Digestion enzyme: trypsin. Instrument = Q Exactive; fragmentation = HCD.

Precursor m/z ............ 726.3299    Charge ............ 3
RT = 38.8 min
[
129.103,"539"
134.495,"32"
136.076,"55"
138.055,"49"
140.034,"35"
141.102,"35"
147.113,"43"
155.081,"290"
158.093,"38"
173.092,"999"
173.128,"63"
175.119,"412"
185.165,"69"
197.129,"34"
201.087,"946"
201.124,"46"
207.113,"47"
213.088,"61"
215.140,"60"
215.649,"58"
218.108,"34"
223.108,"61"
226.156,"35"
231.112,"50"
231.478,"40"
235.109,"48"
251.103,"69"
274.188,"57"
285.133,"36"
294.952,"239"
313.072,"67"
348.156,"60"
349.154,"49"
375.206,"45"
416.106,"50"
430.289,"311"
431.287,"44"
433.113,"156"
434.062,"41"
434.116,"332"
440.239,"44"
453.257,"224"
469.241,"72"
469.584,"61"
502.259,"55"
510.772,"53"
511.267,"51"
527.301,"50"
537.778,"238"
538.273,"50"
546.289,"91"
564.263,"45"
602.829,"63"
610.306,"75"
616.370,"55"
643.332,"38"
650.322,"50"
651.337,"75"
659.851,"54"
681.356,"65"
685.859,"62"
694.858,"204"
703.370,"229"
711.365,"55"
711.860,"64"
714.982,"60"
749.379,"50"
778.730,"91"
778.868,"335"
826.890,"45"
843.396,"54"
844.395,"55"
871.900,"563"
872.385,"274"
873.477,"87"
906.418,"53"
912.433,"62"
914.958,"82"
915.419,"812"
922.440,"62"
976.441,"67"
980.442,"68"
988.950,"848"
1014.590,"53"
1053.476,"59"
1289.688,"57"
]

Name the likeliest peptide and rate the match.
1. AEFSGEC[Trioxidation]SNLADRGFDRVR [90%]

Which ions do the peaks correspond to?
173.092  a2
201.087  b2
988.950  y17++
915.419  y16++
871.900  y15++
175.119  y1
778.868  y13++
430.289  y3
537.778  y9-NH3++
703.370  y12++
453.257  y7++
694.858  y12-NH3++
546.289  y9++
651.337  y11-NH3++
980.442  y17-NH3++
602.829  y10++
348.156  b3
1053.476  y18++
215.649  y3++
274.188  y2
502.259  y8-NH3++
843.396  y14++
659.851  y11++
906.418  y16-H2O++
510.772  y8++
527.301  y4-H2O
235.109  int. FS
207.113  int. FS-CO
375.206  y6++
158.093  y1-NH3

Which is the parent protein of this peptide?
Beta-crystallin B1 (CRYBB1, P53674), residues 74 to 92.